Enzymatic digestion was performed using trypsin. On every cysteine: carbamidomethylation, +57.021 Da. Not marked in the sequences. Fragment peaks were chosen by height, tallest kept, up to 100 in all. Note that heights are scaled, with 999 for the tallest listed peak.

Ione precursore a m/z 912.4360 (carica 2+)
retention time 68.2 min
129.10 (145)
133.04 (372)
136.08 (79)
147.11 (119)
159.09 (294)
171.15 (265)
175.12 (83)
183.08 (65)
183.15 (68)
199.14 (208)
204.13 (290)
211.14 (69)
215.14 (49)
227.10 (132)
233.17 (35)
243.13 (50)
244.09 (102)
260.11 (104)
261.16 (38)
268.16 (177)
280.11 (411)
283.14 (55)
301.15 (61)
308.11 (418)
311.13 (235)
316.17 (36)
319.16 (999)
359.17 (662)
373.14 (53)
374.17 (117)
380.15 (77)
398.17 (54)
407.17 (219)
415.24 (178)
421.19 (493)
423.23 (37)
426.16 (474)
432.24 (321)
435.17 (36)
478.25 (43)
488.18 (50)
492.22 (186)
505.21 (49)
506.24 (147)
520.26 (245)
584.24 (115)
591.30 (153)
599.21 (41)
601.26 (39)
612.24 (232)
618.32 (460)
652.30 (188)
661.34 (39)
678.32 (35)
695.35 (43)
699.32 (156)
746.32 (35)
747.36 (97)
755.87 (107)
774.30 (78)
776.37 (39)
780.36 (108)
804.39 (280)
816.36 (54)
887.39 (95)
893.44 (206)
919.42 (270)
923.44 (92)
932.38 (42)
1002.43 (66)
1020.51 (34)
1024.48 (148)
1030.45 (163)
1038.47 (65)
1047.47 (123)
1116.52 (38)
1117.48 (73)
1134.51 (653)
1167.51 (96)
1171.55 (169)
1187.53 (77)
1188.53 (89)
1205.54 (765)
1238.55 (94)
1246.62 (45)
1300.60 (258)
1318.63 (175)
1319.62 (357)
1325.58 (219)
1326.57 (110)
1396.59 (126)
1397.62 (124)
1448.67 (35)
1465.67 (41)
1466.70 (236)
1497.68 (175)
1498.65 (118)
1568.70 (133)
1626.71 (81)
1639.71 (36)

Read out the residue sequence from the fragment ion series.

The neutral mass is 1822.857 Da for the 2+ precursor at m/z 912.4360.

y series read C-terminus first; origin at water plus a proton (19.018):
y1 147.11: +128.09 = K
y2 204.13: +57.02 = G
y3 319.16: +115.03 = perhaps D
y4 432.24: +113.08 = L/I
y5 618.32: +186.08 = W
y6 747.36: +129.04 = E
y7 804.39: +57.03 = G
y8 919.42: +115.03 = D
y9 1047.47: +128.05 = Q
y10 1134.51: +87.04 = S
y11 1205.54: +71.03 = A
y12 1318.63: +113.09 = L/I
Delta mass, final y ion to intact peptide (MH+): 505.23 = a stretch of undetermined residues

b series (read from the N-terminus; start 1.007, a proton):
b2 199.14: +198.13 = perhaps V + V
b3 359.17: +160.03 = C(+57.02)
b4 506.24: +147.07 = F

These steps get as far as [198.13 Da]CFLASQDGEWL[115.03 Da]GK, leaving the gaps open. L = Leu or Ile.

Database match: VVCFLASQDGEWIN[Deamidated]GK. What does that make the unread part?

- VV: calculated 198.137, observed 198.13
- N[Deamidated]: calculated 115.027, observed 115.03
The whole peptide comes to 1822.856 Da, against 1822.857 measured.

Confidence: 0.99
Identified fragments: 129.10 y1-H2O; 133.04 immonium C(cam); 147.11 y1; 159.09 immonium W; 171.15 a2; 199.14 b2; 204.13 y2; 233.17 internal-FL-CO; 244.09 internal-QD; 260.11 internal-VC; 261.16 internal-FL; 280.11 internal-CF-CO; 301.15 y3-H2O; 308.11 internal-CF; 319.16 y3; 359.17 b3; 407.17 internal-VCF; 421.19 internal-CFL; 432.24 y4; 478.25 a4; 488.18 internal-DGEW; 492.22 internal-CFLA; 506.24 b4; 520.26 internal-VCFL; 618.32 y5; 747.36 y6; 804.39 y7; 919.42 y8; 1030.45 y9-NH3; 1047.47 y9; 1117.48 y10-NH3; 1134.51 y10; 1187.53 y11-H2O; 1188.53 b11-H2O; 1205.54 y11; 1318.63 y12; 1448.67 y13-NH3